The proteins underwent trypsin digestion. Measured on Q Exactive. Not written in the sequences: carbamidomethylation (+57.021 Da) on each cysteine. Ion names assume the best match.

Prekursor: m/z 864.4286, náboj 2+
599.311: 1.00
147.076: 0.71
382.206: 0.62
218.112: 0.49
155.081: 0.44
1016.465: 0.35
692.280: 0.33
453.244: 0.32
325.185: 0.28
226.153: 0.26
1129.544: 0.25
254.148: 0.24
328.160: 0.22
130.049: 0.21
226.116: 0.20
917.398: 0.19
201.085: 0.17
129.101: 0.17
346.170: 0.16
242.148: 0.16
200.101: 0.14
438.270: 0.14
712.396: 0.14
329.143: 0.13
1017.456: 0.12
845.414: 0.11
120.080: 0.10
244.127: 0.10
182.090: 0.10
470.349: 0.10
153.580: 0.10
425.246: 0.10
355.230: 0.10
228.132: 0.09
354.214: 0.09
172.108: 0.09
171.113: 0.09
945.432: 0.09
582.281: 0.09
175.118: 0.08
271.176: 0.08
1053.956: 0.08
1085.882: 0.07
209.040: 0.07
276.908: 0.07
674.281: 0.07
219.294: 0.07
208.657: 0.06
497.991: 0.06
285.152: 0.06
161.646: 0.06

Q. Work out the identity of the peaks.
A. 120.080: immonium F; 130.049: y1-NH3; 147.076: y1; 155.081: int(PG); 171.113: int(AV); 200.101: y2-H2O; 201.085: y2-NH3; 218.112: y2; 226.116: b2-H2O; 228.132: int(VQ); 244.127: b2; 254.148: int(PGV); 285.152: int(GVQ); 325.185: int(PGAV); 328.160: y3-H2O; 329.143: y3-NH3; 346.170: y3; 382.206: int(PGVQ); 438.270: int(PGAVI); 453.244: int(PGVQA); 582.281: y6-NH3; 599.311: y6; 674.281: b6-H2O; 692.280: b6; 712.396: y7; 917.398: b9; 1016.465: b10; 1129.544: b11

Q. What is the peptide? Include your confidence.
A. DKEGFDPGAVIPGVQAQ
Estimated confidence: very high, 99%

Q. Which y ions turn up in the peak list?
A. y1, y2, y3, y6 and y7.

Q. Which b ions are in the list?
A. b2, b6, b9, b10 and b11.

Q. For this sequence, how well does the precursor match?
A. The calculated m/z is 864.4336, so the error is -5.8 ppm.